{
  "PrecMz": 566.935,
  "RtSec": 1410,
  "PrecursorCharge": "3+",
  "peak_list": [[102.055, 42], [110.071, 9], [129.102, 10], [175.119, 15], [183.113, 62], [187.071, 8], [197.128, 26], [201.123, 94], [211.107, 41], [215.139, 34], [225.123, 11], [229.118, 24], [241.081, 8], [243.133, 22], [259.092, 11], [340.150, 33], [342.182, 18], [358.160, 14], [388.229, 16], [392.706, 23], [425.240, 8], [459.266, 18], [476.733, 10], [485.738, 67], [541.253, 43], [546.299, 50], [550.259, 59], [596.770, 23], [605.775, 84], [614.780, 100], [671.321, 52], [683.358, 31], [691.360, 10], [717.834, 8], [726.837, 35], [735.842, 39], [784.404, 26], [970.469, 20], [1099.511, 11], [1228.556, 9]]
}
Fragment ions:
| m/z | ion |
|---|---|
| 175.119 | y1 +R |
| 388.229 | y4 +GGV |
| 459.266 | y5 +A |
| 546.299 | y6 +S |
| 683.358 | y7 +H |
| 342.182 | y7++ |
| 784.404 | y8 +T |
| 392.706 | y8++ |
| 970.469 | y10 +GE |
| 485.738 | y10++ |
| 1099.511 | y11 +E |
| 550.259 | y11++ |
| 1228.556 | y12 +E |
| 614.780 | y12++ |
| 671.321 | y13++ +I |
| 735.842 | y14++ +E |
| 229.118 | b2 +EV |
| 358.160 | b3 +E |
| 476.733 | y10-H2O++ |
| 541.253 | y11-H2O++ |
| 605.775 | y12-H2O++ |
| 726.837 | y14-H2O++ |
| 211.107 | b2-H2O |
| 340.150 | b3-H2O |
| 102.055 | a1 |
| 201.123 | a2 |
| 187.071 | int(EG) |
| 215.139 | int(EI-CO) |
| 225.123 | int(EI-H2O) |
| 241.081 | int(EE-H2O) |
| 243.133 | int(EI) |
| 259.092 | int(EE) |
| 110.071 | immonium H |
Candidate sequences: {"EVEIEEGETHSAGGVR": 0.99}
Formula: C69H111N21O29
Monoisotopic mass: 1697.7857 Da
Share of listed intensity explained: 88%
Protein's organism: Toxoplasma gondii
Precursor neutral mass: 1697.783 Da
Order not shown by the fragments: E1-V2, G7-E8, G13-V15

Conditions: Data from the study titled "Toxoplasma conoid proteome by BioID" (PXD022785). Sample organism: Toxoplasma gondii RH. The study sought to identify conoid-associated proteins in Toxoplasma gondii tachyzoites by proximity biotinylation (BioID). Three apical bait proteins (SAS6L, RNG2, MORN3) were fused to the biotin ligase BirA*, and streptavidin-enriched proteins were compared with those from the untagged parental line by label-free spectral counting. The sample: strain: RH Δku80 TATi; material: tachyzoites; treatment: biotin; dose: 150 µM; time: 24 h; medium: ED1 medium in human foreskin fibroblasts; extract: streptavidin pulldown. Peptides were generated by digestion with trypsin. Which instrument? Q Exactive.